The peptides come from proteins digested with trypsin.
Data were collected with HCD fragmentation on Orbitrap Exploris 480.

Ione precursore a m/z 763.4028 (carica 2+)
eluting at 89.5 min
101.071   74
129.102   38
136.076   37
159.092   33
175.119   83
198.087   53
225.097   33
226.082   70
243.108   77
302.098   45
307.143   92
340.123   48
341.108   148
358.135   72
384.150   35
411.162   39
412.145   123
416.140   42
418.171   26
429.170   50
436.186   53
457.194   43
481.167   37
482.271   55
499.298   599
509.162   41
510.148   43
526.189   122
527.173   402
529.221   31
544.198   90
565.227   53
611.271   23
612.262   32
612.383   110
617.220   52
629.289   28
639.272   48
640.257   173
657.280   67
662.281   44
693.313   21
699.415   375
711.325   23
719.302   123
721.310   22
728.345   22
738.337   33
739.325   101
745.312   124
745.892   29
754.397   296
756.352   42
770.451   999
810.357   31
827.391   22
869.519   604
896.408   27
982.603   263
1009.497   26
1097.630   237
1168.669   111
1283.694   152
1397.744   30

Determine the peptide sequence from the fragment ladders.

The precursor, m/z 763.4028 with charge state 2+, has neutral mass 1524.791 Da.

y ions: C-terminus first, starting mass water plus a proton (19.018):
y1 175.119: +156.101 = R
y? 499.298: +324.179 = an unassigned stretch
y? 612.383: +113.085 = L/I
y? 699.415: +87.032 = S
y? 770.451: +71.036 = A
y? 869.519: +99.068 = V
y? 982.603: +113.084 = L/I
y? 1097.630: +115.027 = D
y? 1168.669: +71.039 = A
y? 1283.694: +115.025 = D
y? 1397.744: +114.050 = N
End of the y ladder to MH+: 128.05 = Q

Here is the b series, read from the N-terminus and starting from a proton (1.007):
b2 243.108: +242.101 = possibly N + Q (order not shown)
b3 358.135: +115.027 = D
b4 429.170: +71.035 = A
b5 544.198: +115.028 = D
b6 657.280: +113.082 = L/I
b7 756.352: +99.072 = V
b8 827.391: +71.039 = A

So far the sequence reads QNDADLVASL[324.179]R, with masses in place of the unread parts. I and L are not distinguished.

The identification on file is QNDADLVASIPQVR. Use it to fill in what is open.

324.179 Da is PQV, whose residues add up to 324.180.
Total: 1524.790 Da calculated, 1524.791 Da from the precursor.

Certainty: confident
Matched peaks: 101.07: a1, 175.12: y1, 225.10: b2-H2O, 226.08: b2-NH3, 243.11: b2, 302.10: DAD internal, 340.12: b3-H2O, 341.11: b3-NH3, 358.14: b3, 411.16: b4-H2O, 412.15: b4-NH3, 416.14: NDAD internal, 429.17: b4, 482.27: y4-NH3, 499.30: y4, 526.19: b5-H2O, 527.17: b5-NH3, 544.20: b5, 612.38: y5, 629.29: a6, 639.27: b6-H2O, 640.26: b6-NH3, 657.28: b6, 699.42: y6, 738.34: b7-H2O, 739.33: b7-NH3, 754.40: precursor-H2O 2+, 756.35: b7, 770.45: y7, 810.36: b8-NH3, 827.39: b8, 869.52: y8, 896.41: b9-H2O, 982.60: y9, 1009.50: b10-H2O, 1097.63: y10, 1168.67: y11, 1283.69: y12, 1397.74: y13